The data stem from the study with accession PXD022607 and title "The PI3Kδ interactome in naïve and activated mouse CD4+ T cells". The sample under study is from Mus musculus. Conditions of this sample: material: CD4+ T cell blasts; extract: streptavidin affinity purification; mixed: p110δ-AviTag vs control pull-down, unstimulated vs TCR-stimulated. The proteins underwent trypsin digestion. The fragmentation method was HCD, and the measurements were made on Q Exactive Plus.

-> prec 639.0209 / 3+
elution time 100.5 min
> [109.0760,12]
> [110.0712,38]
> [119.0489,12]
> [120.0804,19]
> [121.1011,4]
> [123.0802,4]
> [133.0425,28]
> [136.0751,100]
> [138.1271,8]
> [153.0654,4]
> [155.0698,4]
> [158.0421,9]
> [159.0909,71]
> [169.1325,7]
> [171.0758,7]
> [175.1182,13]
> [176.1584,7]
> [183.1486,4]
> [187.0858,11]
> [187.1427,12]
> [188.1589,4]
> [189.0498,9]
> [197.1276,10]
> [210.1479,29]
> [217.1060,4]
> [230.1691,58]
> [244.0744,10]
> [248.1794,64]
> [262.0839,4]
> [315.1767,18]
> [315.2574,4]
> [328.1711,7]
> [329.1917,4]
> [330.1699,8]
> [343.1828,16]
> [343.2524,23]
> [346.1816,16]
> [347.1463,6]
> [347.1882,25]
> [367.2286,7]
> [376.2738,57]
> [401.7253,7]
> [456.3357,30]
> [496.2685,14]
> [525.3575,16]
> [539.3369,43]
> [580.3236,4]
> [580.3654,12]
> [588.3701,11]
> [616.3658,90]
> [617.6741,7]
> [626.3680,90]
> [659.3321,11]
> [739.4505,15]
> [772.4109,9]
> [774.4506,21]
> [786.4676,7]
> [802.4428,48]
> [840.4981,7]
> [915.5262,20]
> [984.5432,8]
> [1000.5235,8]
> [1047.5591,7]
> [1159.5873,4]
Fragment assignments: 376.2738 y1+; 539.3369 y2+; 626.3680 y3+; 739.4505 y4+; 840.4981 y5+; 1000.5235 y6+; 343.2524 b1+; 456.3357 b2+; 616.3658 b3+; 802.4428 b4+; 915.5262 b5+; 315.2574 a1+; 588.3701 a3+; 774.4506 a4+; 244.0744 internal C(cam)T-H2O; 262.0839 internal C(cam)T; 133.0425 immonium C(cam); 136.0751 immonium Y; 159.0909 immonium W; 230.1691 cleaved tag
Suggested sequence: (tmt)-LLC(cam)WLC(cam)TLSYK(tmt)
Match probability: 99%
PTMs: a TMT 6/10/11-plex tag on the N-terminus, carbamidomethylation on C3, carbamidomethylation on C6 and a TMT 6/10/11-plex tag on K11; Monoisotopic mass: 1914.0513 Da; Precursor error: -5.4 ppm; Bond coverage: 10 of 10; Residues the ladder does not order: none